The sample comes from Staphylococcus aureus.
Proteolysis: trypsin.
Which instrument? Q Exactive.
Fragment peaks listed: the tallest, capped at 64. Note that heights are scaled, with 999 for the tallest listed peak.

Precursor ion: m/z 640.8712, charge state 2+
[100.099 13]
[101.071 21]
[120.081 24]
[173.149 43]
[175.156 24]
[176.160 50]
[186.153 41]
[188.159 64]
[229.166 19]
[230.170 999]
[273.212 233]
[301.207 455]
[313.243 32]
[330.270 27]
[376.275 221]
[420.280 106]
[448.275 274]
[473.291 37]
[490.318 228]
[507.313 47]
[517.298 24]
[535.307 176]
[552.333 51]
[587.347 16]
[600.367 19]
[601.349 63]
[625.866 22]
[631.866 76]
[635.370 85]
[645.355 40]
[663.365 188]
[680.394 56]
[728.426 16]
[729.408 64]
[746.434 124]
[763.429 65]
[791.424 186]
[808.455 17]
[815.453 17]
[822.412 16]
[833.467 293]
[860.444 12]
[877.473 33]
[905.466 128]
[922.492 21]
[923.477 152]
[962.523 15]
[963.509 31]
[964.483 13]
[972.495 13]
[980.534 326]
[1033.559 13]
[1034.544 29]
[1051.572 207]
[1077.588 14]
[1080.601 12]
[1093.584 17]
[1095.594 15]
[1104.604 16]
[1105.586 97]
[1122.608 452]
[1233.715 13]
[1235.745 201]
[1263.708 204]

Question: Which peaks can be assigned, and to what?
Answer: 101.071 is imm. Q; 120.081 is imm. F; 230.170 is whole tag; 273.212 is a1; 301.207 is b1; 376.275 is y1; 420.280 is a2; 448.275 is b2; 473.291 is y2-NH3; 490.318 is y2; 507.313 is a3; 517.298 is b3-H2O; 535.307 is b3; 600.367 is y3-H2O; 601.349 is y3-NH3; 631.866 is p-H2O²⁺; 635.370 is a4; 645.355 is b4-H2O; 663.365 is b4; 728.426 is y4-H2O; 729.408 is y4-NH3; 746.434 is y4; 763.429 is a5; 791.424 is b5; 815.453 is y5-H2O; 833.467 is y5; 877.473 is a6; 905.466 is b6; 962.523 is y6-H2O; 963.509 is y6-NH3; 980.534 is y6

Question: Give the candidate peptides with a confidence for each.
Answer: {"(+229.16)-AFSQQNK(+229.16)": "confident, 99%"}

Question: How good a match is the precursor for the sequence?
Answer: Compared with the calculated m/z (640.8718), the error amounts to -0.9 ppm.

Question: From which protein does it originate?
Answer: Alpha-keto-acid decarboxylase (LB359_13705, A0AAW4YBQ0), residues 540 to 546 (shared; other genes: 11).